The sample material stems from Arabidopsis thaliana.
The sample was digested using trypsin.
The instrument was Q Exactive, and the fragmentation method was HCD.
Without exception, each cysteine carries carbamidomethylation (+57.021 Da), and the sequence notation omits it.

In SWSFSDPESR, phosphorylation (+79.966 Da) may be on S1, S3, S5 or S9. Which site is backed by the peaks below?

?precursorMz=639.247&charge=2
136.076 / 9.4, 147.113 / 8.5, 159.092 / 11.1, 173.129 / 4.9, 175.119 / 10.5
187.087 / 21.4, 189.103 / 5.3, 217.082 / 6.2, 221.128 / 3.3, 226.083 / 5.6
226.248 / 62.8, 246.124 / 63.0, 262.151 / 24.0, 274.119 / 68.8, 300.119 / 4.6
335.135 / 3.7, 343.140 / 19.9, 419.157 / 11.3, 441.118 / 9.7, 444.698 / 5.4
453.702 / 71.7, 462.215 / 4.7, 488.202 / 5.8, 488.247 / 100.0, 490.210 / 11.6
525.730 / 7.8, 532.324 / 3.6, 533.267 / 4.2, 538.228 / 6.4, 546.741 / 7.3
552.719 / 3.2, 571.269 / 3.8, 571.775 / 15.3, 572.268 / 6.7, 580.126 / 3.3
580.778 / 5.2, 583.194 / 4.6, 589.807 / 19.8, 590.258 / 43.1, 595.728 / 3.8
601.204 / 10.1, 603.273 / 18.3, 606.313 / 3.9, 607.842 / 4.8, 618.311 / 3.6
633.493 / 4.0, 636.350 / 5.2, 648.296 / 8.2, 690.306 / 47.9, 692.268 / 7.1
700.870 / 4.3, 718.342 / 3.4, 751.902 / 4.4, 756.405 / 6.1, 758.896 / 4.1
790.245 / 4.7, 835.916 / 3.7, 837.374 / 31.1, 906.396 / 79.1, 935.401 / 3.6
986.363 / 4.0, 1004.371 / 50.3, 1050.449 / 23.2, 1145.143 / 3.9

The fragment evidence, b2 at 274.119, y9^2 at 595.728 and y8 at 1004.371, agrees with S3 but not with S1. Supporting ion data: b3 at 441.118, y6 at 690.306 and y7 at 837.374. Fit: S3, not S5. There is a fit between y4 at 488.247, y6 at 690.306 and y7 at 837.374 and S3, and none between y4 at 488.247, y6 at 690.306 and y7 at 837.374 and S9. The modified residue is S3: SWS(ph)FSDPESR.

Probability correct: 99%
Peak labels: 159.092: imm W, 175.119: y1, 217.082: internal-ES, 246.124: a2, 262.151: y2, 274.119: b2, 300.119: internal-SDP, 343.140: b3-H3PO4, 441.118: b3, 453.702: y8-H3PO4^2, 488.247: y4, 490.210: b4-H3PO4, 546.741: y9-H3PO4^2, 590.258: prec-H3PO4^2, 595.728: y9^2, 603.273: y5, 690.306: y6, 692.268: b6-H3PO4, 790.245: b6, 837.374: y7, 906.396: y8-H3PO4, 986.363: y8-H2O, 1004.371: y8